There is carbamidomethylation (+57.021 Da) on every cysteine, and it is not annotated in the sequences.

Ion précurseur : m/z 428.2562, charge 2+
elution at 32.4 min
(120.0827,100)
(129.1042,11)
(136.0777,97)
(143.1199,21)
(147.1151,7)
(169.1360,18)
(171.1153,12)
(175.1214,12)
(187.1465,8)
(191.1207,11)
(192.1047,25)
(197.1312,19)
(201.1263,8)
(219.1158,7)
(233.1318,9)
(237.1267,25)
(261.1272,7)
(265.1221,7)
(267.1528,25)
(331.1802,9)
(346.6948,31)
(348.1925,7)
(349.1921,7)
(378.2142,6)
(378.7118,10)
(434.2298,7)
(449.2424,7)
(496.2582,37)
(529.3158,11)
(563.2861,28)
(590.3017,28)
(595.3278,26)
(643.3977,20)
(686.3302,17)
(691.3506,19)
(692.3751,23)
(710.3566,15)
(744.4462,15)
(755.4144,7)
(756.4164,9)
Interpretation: (pyro)-QIADAVKK, low
Precursor neutral mass: 854.498 Da
Peak labels: y1 (147.1151); b6-H2O (563.2861); b7-NH3 (692.3751); a2 (197.1312)

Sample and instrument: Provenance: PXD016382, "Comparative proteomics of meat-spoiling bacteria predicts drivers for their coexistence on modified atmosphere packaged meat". Sample details: material: bacterial cells; medium: meat simulation medium; time: exponential growth phase. Cleaved with trypsin. Spectra were recorded on Q Exactive HF-X using HCD fragmentation.